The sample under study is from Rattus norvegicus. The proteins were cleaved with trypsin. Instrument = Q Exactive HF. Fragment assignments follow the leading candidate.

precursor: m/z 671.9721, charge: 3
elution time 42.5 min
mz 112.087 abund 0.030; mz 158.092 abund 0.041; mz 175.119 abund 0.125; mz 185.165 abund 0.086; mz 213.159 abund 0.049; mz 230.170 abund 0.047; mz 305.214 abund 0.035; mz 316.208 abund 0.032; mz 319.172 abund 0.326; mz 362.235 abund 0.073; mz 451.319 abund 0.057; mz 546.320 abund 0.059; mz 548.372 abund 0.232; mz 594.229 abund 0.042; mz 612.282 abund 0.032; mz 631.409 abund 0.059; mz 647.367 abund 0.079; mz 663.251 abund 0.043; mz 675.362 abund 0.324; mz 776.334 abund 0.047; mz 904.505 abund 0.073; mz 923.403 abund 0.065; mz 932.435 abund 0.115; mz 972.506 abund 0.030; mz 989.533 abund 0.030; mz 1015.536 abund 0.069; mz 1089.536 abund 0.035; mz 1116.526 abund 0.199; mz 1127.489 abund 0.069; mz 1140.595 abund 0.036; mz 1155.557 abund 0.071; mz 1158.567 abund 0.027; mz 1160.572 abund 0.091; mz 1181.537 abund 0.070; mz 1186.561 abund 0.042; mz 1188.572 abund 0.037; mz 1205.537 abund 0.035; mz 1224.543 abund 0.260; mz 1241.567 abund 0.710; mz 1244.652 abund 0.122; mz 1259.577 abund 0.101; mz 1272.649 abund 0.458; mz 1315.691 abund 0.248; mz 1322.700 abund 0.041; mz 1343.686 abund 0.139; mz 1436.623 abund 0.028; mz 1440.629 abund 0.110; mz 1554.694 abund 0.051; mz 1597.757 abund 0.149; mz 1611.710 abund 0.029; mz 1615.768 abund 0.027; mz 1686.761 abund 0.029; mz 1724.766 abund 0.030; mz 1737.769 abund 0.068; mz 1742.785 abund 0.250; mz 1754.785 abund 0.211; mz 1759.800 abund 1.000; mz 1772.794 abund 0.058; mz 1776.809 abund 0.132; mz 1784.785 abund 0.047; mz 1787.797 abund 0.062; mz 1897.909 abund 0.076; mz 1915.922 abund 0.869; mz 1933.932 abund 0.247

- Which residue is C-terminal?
  R (arginine).

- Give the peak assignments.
  112.087  imm R-NH3
158.092  y1-NH3
175.119  y1
305.214  tag ion
319.172  y3
362.235  b1
546.320  b3
594.229  y5
647.367  a4
663.251  y6-H3PO4
675.362  b4
776.334  y7-H3PO4
932.435  y8-H3PO4
1140.595  b8
1241.567  y11-H3PO4
1322.700  b10-H3PO4
1554.694  y14-H3PO4
1597.757  b12-H3PO4

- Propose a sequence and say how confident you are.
  1. (+304.21)-GPSEPPDRLS(+79.97)C(+57.02)DGSR (confidence 99%)

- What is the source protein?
  Gamma-aminobutyric acid type B receptor subunit 1 (Gabbr1, Q9Z0U4), residues 940 to 954.

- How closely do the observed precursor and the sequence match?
  The mass error is -0.1 ppm, as the calculated m/z is 671.9722.